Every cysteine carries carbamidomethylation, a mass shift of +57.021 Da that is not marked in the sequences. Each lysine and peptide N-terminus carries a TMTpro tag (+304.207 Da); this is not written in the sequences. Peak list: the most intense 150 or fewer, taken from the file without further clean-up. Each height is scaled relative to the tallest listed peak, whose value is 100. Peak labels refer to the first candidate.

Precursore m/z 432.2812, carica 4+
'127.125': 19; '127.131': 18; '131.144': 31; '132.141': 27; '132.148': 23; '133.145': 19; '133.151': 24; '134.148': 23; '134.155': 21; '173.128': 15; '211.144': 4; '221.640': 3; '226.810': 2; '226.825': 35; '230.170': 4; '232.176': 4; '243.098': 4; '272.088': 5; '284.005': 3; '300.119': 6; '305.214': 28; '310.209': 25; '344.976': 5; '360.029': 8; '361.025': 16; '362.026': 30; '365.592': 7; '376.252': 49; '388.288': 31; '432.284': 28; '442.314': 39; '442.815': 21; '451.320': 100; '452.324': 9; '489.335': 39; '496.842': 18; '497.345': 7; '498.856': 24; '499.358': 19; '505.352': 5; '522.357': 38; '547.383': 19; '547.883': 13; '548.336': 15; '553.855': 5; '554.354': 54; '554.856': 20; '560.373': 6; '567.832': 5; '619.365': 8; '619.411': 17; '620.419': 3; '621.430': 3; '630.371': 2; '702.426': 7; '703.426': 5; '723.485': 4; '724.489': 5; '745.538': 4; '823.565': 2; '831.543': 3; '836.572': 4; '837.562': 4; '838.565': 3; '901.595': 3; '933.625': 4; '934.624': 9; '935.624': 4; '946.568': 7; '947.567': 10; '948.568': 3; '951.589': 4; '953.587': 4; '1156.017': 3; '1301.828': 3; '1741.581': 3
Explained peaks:
  127.13 reporter ion
  127.13 reporter ion
  131.14 reporter ion
  132.14 reporter ion
  132.15 reporter ion
  133.15 reporter ion
  133.15 reporter ion
  134.15 reporter ion
  134.16 reporter ion
  305.21 intact tag
  310.21 y3++
  376.25 b1
  432.28 precursor++++
  451.32 y1
  452.32 y1 iso1
  489.34 b2
  496.84 b4++
  497.35 b4++ iso1
  522.36 y2
  548.34 int(KD)
  554.35 b5++
  554.86 b5++ iso1
  560.37 b3
  619.41 y3
  620.42 y3 iso1
Plausible peptides:
* AIAKDPAK | 99%
Mods: only the fixed ones
Error: -0.8 ppm
Share of listed intensity explained: 60%
Bonds covered: 7 of 7
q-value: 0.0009
Observed mass: 1725.096 Da
Order not fixed by the main ion series: none

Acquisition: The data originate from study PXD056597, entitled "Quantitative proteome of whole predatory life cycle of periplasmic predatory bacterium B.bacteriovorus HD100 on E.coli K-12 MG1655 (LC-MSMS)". Species sampled: Bdellovibrio bacteriovorus HD100. Protease for the digest: trypsin. These spectra were measured on Orbitrap Fusion Lumos.